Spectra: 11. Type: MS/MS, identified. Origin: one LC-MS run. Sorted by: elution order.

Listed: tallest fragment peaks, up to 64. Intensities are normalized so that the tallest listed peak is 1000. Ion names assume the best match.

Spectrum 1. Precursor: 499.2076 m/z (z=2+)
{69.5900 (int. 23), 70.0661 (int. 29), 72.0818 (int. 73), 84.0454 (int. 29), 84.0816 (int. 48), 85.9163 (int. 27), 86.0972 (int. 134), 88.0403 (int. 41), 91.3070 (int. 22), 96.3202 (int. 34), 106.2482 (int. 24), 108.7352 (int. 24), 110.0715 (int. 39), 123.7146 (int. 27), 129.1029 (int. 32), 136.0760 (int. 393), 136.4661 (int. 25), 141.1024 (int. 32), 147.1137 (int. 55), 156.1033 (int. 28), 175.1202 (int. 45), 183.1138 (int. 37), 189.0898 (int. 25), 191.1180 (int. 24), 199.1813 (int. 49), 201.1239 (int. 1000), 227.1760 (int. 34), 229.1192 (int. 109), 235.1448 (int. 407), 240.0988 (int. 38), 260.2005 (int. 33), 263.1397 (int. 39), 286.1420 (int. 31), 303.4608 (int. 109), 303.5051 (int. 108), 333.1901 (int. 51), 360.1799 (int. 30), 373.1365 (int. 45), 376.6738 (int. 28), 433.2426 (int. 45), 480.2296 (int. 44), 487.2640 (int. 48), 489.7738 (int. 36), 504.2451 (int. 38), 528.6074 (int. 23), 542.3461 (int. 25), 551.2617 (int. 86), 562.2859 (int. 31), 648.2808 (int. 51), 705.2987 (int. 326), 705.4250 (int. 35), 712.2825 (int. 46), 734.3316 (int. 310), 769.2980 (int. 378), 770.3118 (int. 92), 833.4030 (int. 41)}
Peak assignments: {"175.1202": "y1 +R", "333.1901": "y3 +TG", "480.2296": "y4 +M[+15.9949]", "551.2617": "y5 +A", "712.2825": "y6 +C[+58.0055]", "769.2980": "y7 +G", "229.1192": "b2 +DI", "286.1420": "b3 +G", "487.2640": "y5-CH4SO", "648.2808": "y6-CH4SO", "705.2987": "y7-CH4SO", "88.0403": "a1", "201.1239": "a2", "86.0972": "L/I immonium"}
Likeliest peptide: DIGC[+58.0055]AM[+15.9949]TGR (probable, 90%)

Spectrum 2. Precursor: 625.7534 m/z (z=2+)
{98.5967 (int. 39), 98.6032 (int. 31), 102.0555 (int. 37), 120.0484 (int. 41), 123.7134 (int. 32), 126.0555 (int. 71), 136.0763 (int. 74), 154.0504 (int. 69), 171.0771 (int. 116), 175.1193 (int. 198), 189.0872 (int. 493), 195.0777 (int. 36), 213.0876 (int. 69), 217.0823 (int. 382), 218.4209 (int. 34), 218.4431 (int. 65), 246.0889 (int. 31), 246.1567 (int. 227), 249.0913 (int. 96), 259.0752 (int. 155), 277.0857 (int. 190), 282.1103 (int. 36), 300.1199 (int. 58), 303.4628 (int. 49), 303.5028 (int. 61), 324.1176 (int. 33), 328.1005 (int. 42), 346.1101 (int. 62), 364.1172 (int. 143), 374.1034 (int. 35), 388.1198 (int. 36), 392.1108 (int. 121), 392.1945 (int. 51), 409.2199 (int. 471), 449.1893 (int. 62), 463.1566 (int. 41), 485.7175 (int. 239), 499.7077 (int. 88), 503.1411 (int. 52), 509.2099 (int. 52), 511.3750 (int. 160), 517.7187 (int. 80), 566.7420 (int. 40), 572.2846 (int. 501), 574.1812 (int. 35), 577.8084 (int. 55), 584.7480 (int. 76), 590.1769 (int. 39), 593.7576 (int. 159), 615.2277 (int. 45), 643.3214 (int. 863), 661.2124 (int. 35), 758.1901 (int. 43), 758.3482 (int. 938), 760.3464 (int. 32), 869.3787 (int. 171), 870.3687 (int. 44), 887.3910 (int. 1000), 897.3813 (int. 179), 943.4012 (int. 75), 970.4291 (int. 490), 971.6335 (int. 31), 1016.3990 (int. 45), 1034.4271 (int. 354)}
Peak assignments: {"175.1193": "y1 +R", "246.1567": "y2 +A", "409.2199": "y3 +Y", "572.2846": "y4 +Y", "643.3214": "y5 +A", "758.3482": "y6 +D", "887.3910": "y7 +E", "1034.4271": "y8 +M[Oxidation]", "517.7187": "y8++", "217.0823": "b2 +SE", "364.1172": "b3 +M[Oxidation]", "392.1945": "y3-NH3", "869.3787": "y7-H2O", "870.3687": "y7-NH3", "970.4291": "y8-CH4SO", "485.7175": "y8-CH4SO++", "300.1199": "b3-CH4SO", "346.1101": "b3-H2O", "590.1769": "b5-H2O", "615.2277": "b6-CH4SO", "661.2124": "b6-H2O", "189.0872": "a2", "593.7576": "p-CH4SO++", "249.0913": "EM[Oxidation]-CO internal", "259.0752": "EM[Oxidation]-H2O internal", "277.0857": "EM[Oxidation] internal", "374.1034": "M[Oxidation]ED-H2O internal", "392.1108": "M[Oxidation]ED internal", "102.0555": "E immonium", "136.0763": "Y immonium"}
Likeliest peptide: SEM[Oxidation]EDAYYAR (confident, 99%)
Molecular formula: C52H75N13O21S; Bond coverage: 8 of 9

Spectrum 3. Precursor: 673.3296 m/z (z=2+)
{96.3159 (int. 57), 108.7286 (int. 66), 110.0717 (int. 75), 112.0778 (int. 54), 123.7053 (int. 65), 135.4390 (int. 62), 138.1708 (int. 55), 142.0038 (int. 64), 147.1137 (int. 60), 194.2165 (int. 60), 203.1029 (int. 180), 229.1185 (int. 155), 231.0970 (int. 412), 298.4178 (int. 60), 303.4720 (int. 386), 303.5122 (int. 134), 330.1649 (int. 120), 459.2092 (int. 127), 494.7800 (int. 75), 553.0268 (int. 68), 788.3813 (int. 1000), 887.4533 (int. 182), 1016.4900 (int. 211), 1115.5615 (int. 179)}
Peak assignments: {"147.1137": "y1 +K", "788.3813": "y7", "887.4533": "y8 +V", "1016.4900": "y9 +E", "1115.5615": "y10 +V", "231.0970": "b2 +TE", "330.1649": "b3 +V", "459.2092": "b4 +E", "203.1029": "a2", "229.1185": "EV internal"}
Likeliest peptide: TEVEVPAEQSEK (probable, 90%)
Molecular formula: C56H92N14O24; Bond coverage: 5 of 11

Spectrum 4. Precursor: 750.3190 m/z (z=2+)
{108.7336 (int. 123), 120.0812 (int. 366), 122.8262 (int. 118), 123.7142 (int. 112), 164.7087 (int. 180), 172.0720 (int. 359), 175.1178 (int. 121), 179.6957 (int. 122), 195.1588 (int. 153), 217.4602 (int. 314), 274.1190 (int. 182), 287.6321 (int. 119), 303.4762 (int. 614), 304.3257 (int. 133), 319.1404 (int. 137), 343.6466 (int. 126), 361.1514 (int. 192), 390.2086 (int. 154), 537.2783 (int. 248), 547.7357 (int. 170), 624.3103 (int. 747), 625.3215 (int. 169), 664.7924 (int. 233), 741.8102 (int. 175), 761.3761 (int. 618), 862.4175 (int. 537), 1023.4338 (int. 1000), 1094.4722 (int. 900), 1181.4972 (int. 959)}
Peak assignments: {"175.1178": "y1 +R", "390.2086": "y4 +GGT", "537.2783": "y5 +F", "624.3103": "y6 +S", "761.3761": "y7 +H", "862.4175": "y8 +T", "1023.4338": "y9 +C[+58.0055]", "1094.4722": "y10 +A", "547.7357": "y10++", "1181.4972": "y11 +S", "664.7924": "y12++ +F", "172.0720": "b2 +GN", "319.1404": "b3 +F", "741.8102": "p-NH3++", "120.0812": "F immonium"}
Likeliest peptide: GNFSAC[+58.0055]THSFGGTR (probable, 90%)

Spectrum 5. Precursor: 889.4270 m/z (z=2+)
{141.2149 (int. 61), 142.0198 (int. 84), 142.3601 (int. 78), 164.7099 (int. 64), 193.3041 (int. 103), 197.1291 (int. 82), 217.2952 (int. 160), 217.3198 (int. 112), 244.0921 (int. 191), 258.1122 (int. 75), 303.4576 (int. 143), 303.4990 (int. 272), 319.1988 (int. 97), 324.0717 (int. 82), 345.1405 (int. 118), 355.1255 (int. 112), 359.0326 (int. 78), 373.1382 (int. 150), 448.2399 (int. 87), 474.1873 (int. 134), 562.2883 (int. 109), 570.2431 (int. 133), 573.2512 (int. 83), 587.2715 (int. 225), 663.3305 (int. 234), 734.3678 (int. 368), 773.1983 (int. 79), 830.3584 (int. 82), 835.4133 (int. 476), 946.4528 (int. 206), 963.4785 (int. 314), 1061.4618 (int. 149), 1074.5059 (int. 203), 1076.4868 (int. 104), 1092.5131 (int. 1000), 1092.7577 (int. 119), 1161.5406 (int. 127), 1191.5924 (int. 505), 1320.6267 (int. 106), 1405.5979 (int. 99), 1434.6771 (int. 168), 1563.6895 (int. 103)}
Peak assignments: {"319.1988": "y3 +ATK", "448.2399": "y4 +E", "562.2883": "y5 +N", "663.3305": "y6 +T", "734.3678": "y7 +A", "835.4133": "y8 +T", "963.4785": "y9 +Q", "1092.5131": "y10 +E", "1191.5924": "y11 +V", "1320.6267": "y12 +E", "1434.6771": "y13 +N", "1563.6895": "y14 +E", "587.2715": "b5", "946.4528": "y9-NH3", "1074.5059": "y10-H2O", "197.1291": "b2-H2O", "570.2431": "b5-NH3", "244.0921": "EN internal", "345.1405": "TEN internal", "355.1255": "ENE-H2O internal", "373.1382": "ENE internal"}
Likeliest peptide: ITENEVEQTATNEATK (confident, 99%)
Molecular formula: C72H120N20O32; Bond coverage: 12 of 15

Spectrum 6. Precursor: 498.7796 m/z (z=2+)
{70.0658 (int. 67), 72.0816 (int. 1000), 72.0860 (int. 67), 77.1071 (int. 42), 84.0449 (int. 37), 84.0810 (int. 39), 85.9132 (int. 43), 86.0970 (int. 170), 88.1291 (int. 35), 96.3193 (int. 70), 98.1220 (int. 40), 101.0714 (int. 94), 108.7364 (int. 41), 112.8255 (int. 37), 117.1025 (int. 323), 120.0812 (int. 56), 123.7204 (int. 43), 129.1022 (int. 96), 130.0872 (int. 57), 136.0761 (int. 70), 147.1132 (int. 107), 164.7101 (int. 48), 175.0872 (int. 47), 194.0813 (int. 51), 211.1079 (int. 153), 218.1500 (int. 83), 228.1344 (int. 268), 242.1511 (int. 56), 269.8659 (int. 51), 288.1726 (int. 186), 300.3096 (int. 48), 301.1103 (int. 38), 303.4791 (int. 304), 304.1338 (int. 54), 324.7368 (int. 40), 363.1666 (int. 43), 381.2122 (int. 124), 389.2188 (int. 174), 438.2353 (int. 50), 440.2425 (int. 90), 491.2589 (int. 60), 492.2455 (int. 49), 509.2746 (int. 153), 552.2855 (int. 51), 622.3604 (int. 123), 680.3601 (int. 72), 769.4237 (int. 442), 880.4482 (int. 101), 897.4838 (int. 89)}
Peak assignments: {"147.1132": "y1 +K", "218.1500": "y2 +A", "381.2122": "y3 +Y", "509.2746": "y4 +Q", "622.3604": "y5 +I", "769.4237": "y6 +F", "897.4838": "y7 +Q", "228.1344": "b2 +VQ", "129.1022": "y1-H2O", "130.0872": "y1-NH3", "491.2589": "y4-H2O", "492.2455": "y4-NH3", "880.4482": "y7-NH3", "211.1079": "b2-NH3", "242.1511": "IQ internal", "363.1666": "QYA internal", "389.2188": "QFI internal", "552.2855": "FIQY internal", "72.0816": "V immonium", "84.0449": "Q-NH3 immonium", "84.0810": "K-NH3 immonium", "86.0970": "L/I immonium", "101.0714": "Q immonium", "120.0812": "F immonium", "136.0761": "Y immonium"}
Likeliest peptide: VQFIQYAK (confident, 99%)
Molecular formula: C48H73N11O12; Bond coverage: 7 of 7

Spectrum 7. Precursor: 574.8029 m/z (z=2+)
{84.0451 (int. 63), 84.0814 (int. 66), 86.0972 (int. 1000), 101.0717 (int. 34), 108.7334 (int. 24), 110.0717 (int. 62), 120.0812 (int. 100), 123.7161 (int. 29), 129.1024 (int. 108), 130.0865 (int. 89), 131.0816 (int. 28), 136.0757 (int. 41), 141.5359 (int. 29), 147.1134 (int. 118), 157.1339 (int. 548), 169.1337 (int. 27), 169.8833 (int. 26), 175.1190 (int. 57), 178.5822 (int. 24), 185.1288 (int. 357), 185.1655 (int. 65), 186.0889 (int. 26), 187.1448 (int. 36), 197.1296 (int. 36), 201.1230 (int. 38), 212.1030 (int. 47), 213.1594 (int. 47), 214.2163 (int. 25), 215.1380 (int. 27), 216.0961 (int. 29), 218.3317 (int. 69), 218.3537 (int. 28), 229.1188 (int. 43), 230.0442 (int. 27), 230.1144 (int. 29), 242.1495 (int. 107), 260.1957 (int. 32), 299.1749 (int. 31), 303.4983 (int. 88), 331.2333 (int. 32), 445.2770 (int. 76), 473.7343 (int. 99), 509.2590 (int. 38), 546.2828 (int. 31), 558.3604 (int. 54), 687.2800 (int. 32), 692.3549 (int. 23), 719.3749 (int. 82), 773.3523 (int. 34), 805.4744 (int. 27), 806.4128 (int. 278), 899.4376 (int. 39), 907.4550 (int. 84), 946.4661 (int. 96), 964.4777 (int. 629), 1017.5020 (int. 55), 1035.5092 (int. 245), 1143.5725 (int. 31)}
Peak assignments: {"147.1134": "y1 +K", "260.1957": "y2 +L", "331.2333": "y3 +A", "445.2770": "y4 +N", "558.3604": "y5 +L", "719.3749": "y6 +C[+58.0055]", "806.4128": "y7 +S", "907.4550": "y8 +T", "964.4777": "y9 +G", "1035.5092": "y10 +A", "185.1288": "b2 +LA", "242.1495": "b3 +G", "129.1024": "y1-H2O", "130.0865": "y1-NH3", "946.4661": "y9-H2O", "473.7343": "y9-H2O++", "1017.5020": "y10-H2O", "509.2590": "y10-H2O++", "157.1339": "a2", "186.0889": "NA internal", "212.1030": "AGT-H2O internal", "230.1144": "AGT internal", "84.0814": "K-NH3 immonium", "86.0972": "L/I immonium"}
Likeliest peptide: LAGTSC[+58.0055]LNALK (probable, 90%)

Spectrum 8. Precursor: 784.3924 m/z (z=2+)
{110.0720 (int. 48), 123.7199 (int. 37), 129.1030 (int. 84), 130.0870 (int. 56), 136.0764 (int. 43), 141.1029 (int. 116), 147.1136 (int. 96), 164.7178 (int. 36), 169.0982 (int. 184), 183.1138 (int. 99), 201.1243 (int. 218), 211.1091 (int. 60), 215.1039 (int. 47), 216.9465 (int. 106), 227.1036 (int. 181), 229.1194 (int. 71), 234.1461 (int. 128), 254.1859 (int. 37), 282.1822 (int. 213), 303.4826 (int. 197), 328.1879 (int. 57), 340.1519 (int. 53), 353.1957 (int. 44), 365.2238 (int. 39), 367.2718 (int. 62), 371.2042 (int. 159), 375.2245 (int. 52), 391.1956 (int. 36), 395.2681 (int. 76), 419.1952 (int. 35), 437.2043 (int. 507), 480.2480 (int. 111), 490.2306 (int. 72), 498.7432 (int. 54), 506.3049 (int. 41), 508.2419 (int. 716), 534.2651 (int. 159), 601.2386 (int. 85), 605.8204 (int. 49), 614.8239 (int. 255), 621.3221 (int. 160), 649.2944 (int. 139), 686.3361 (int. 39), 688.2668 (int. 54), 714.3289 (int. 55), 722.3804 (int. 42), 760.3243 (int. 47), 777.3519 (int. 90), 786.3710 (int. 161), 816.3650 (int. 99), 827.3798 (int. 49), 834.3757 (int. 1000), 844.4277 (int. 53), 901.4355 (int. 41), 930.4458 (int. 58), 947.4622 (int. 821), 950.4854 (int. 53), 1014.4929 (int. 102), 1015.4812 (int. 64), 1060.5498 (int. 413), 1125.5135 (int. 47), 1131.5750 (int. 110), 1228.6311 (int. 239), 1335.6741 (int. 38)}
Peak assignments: {"147.1136": "y1 +K", "234.1461": "y2 +S", "371.2042": "y3 +H", "534.2651": "y4 +Y", "649.2944": "y5 +D", "777.3519": "y6 +Q", "834.3757": "y7 +G", "947.4622": "y8 +L", "1060.5498": "y9 +L", "1131.5750": "y10 +A", "1228.6311": "y11 +P", "614.8239": "y11++", "211.1091": "b2 +[Gln->pyro-Glu]-QV", "340.1519": "b3 +E", "437.2043": "b4 +P", "508.2419": "b5 +A", "621.3221": "b6 +L", "129.1030": "y1-H2O", "130.0870": "y1-NH3", "353.1957": "y3-H2O", "760.3243": "y6-NH3", "816.3650": "y7-H2O", "930.4458": "y8-NH3", "605.8204": "y11-H2O++", "419.1952": "b4-H2O", "490.2306": "b5-H2O", "183.1138": "a2", "480.2480": "a5", "141.1029": "PA-CO internal", "169.0982": "PA internal", "201.1243": "VE-CO internal", "227.1036": "EP internal", "229.1194": "VE internal", "282.1822": "PAL internal", "395.2681": "PALL internal", "110.0720": "H immonium", "136.0764": "Y immonium"}
Likeliest peptide: [Gln->pyro-Glu]-QVEPALLGQDYHSK (confident, 99%)
Molecular formula: C70H106N18O23; Bond coverage: 12 of 13

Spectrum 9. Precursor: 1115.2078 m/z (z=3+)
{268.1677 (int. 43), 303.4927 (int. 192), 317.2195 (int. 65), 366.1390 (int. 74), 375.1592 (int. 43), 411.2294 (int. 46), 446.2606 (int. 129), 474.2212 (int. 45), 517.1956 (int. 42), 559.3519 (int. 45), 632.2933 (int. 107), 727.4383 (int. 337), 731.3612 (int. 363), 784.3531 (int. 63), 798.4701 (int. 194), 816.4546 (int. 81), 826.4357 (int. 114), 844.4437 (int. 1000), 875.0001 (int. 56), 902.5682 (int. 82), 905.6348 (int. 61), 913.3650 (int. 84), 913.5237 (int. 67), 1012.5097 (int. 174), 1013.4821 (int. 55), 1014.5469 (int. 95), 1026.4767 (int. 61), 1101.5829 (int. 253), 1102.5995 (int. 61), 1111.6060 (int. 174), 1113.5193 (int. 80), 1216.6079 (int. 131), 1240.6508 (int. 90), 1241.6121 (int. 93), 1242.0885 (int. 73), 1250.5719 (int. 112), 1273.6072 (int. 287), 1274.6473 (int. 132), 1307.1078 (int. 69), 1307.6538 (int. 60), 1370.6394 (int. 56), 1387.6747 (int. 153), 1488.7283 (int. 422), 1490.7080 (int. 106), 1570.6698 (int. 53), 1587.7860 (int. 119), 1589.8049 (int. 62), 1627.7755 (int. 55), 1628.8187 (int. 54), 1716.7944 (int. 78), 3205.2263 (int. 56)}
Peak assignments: {"317.2195": "y3 +AVK", "446.2606": "y4 +E", "559.3519": "y5 +I", "727.4383": "y7 +PA", "798.4701": "y8 +A", "1014.5469": "y10 +TD", "1101.5829": "y11 +S", "1216.6079": "y12 +D", "1273.6072": "y13 +G", "1387.6747": "y14 +N", "1488.7283": "y15 +T", "1587.7860": "y16 +V", "1716.7944": "y17 +E", "1250.5719": "y25++", "1307.1078": "y26++ +L", "632.2933": "b6", "731.3612": "b7 +V", "844.4437": "b8 +L", "1111.6060": "b11 +PAV", "1240.6508": "b12 +E", "1627.7755": "b16", "1370.6394": "y14-NH3", "1242.0885": "y25-NH3++", "826.4357": "b8-H2O", "1113.5193": "b22-NH3++", "816.4546": "a8", "268.1677": "PAV internal"}
Likeliest peptide: KESSEAVLPAVENGSEEVTNGDSTDAPAIEAVK (confident, 99%)
Molecular formula: C139H227N37O58; Bond coverage: 18 of 32

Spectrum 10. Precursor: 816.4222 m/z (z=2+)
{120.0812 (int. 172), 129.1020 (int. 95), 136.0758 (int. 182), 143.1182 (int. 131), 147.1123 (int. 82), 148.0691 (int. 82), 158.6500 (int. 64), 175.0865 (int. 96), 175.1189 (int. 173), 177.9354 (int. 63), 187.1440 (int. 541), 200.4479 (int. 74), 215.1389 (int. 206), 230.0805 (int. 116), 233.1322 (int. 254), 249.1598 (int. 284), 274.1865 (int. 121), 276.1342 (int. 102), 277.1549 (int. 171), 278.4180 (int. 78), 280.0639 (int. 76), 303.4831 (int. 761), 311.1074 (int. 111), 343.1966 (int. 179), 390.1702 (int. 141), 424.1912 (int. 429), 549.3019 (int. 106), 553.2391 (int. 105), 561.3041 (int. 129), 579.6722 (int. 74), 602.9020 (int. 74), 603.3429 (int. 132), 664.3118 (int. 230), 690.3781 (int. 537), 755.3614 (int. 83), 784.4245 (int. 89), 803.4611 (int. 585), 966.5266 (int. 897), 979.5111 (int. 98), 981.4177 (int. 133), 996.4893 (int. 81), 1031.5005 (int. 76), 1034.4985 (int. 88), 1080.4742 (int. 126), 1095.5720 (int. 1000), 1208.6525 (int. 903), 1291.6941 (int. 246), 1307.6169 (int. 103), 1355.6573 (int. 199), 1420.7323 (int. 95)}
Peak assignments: {"175.1189": "y1 +R", "274.1865": "y2 +V", "603.3429": "y5 +SEL", "690.3781": "y6 +S", "803.4611": "y7 +L", "966.5266": "y8 +Y", "1095.5720": "y9 +E", "1208.6525": "y10 +I", "277.1549": "b2 +LY", "424.1912": "b3 +M[Oxidation]", "1291.6941": "y11-CH4SO", "249.1598": "a2", "784.4245": "p-CH4SO++", "311.1074": "YM[Oxidation] internal", "390.1702": "M[Oxidation]IE internal", "136.0758": "Y immonium"}
Likeliest peptide: LYM[Oxidation]IEYLSSELVR (confident, 99%)
Molecular formula: C74H118N16O23S; Bond coverage: 9 of 12

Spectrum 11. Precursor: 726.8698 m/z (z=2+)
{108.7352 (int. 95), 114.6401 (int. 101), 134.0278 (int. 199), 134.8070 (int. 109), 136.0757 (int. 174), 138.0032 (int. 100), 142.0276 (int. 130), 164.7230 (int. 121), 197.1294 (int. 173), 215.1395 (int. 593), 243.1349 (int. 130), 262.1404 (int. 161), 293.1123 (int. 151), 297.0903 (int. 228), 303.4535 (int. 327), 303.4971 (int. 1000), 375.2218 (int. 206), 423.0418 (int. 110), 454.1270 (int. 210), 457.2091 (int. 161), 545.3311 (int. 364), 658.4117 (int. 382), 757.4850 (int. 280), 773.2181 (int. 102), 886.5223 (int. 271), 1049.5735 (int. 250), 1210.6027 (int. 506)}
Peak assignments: {"262.1404": "y2 +DK", "375.2218": "y3 +L", "545.3311": "y5 +GL", "658.4117": "y6 +L", "757.4850": "y7 +V", "886.5223": "y8 +E", "1049.5735": "y9 +Y", "1210.6027": "y10 +C[+58.0055]", "243.1349": "b2 +EI", "215.1395": "a2", "293.1123": "YE internal", "454.1270": "C[+58.0055]YE internal", "136.0757": "Y immonium"}
Likeliest peptide: EIC[+58.0055]YEVLGLLDK (probable, 90%)

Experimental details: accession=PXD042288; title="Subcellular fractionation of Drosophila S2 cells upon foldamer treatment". Derived from Drosophila melanogaster. Conditions of this sample: material: cultured cells; medium: Schneider's Drosophila medium; time: 48 h. Digestion was done with trypsin. The measurements used Q Exactive HF as the mass spectrometer and HCD for fragmentation.